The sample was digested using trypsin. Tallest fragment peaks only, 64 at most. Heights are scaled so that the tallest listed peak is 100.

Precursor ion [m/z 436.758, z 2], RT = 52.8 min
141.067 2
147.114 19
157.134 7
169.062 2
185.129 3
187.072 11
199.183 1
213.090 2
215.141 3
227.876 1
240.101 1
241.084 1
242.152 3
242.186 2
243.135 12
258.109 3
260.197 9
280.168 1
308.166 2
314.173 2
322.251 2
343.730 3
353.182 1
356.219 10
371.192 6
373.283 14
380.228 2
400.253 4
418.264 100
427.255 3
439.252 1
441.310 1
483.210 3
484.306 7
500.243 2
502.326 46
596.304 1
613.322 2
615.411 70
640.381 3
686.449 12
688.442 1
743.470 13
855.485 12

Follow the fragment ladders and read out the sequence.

At charge 2+, a precursor m/z of 436.758 gives a neutral mass of 871.501 Da.

y series | from C-terminus | start H2O + H+ (19.018):
y1 147.114: +128.096 = K
y2 260.197: +113.083 = L/I
y3 373.283: +113.086 = L/I
y4 502.326: +129.043 = E
y5 615.411: +113.085 = L/I
y6 743.470: +128.059 = Q
The gap from the last y ion to the whole peptide (MH+) is 129.04, which corresponds to E

The b ions, taken from the N-terminus, build up from a proton (1.007):
b2 258.109: +257.102 = possibly A + W, or C(+57.02) + P, or E + Q
b3 371.192: +113.083 = L/I
b4 500.243: +129.051 = E
b5 613.322: +113.079 = L/I
Taking water and the last b ion from MH+ leaves 241.18 = possibly K + L/I

The spectrum matches EQLELLK, whose calculated mass is 871.501 Da. These steps cannot tell L from I.

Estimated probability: 0.99
Ions assigned: 147.114 [y1]; 260.197 [y2]; 373.283 [y3]; 502.326 [y4]; 615.411 [y5]; 743.470 [y6]; 258.109 [b2]; 371.192 [b3]; 500.243 [b4]; 613.322 [b5]; 242.186 [y2-H2O]; 240.101 [b2-H2O]; 241.084 [b2-NH3]; 353.182 [b3-H2O]; 483.210 [b4-NH3]; 215.141 [int LE-CO]; 242.152 [int QL]; 243.135 [int LE]; 356.219 [int LEL]